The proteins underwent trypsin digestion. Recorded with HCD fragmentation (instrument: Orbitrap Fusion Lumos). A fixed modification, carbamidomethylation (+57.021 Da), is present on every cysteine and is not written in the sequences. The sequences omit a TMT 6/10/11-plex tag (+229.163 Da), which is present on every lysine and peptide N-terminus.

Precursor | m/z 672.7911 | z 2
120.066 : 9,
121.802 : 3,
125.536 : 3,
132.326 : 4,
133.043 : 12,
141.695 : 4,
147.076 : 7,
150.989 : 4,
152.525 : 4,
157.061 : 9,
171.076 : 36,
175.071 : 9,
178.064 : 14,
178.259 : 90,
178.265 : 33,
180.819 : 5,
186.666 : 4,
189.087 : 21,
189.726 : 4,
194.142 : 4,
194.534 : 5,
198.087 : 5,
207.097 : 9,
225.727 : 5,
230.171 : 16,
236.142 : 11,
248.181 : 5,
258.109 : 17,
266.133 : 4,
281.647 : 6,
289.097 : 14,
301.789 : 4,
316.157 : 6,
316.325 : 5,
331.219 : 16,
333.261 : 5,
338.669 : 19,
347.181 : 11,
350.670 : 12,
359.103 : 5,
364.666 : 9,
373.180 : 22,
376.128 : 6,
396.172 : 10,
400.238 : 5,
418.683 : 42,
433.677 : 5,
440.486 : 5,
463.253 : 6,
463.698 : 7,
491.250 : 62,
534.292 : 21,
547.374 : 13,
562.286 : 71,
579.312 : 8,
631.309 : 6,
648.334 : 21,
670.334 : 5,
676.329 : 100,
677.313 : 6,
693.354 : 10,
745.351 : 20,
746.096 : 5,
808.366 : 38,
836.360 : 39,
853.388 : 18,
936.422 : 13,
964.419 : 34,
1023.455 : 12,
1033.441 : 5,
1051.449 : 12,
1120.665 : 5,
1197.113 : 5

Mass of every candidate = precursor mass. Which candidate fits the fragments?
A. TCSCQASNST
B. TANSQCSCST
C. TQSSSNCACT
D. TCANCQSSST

TCANCQSSST, listed as D. b and y ions matched to peaks: 4 for A, 3 for B, 2 for C and 9 for D.

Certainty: 0.99
Marked peaks:
| m/z | ion |
|---|---|
| 120.066 | y_1 |
| 133.043 | imm C(cam) |
| 189.087 | y_2-H2O |
| 207.097 | y_2 |
| 230.171 | whole tag |
| 331.219 | b_1 |
| 376.128 | int CQS |
| 463.253 | a_2 |
| 491.250 | b_2 |
| 534.292 | a_3 |
| 562.286 | b_3 |
| 648.334 | a_4 |
| 676.329 | b_4 |
| 808.366 | a_5 |
| 836.360 | b_5 |
| 936.422 | a_6 |
| 964.419 | b_6 |
| 1023.455 | a_7 |
| 1033.441 | b_7-H2O |
| 1051.449 | b_7 |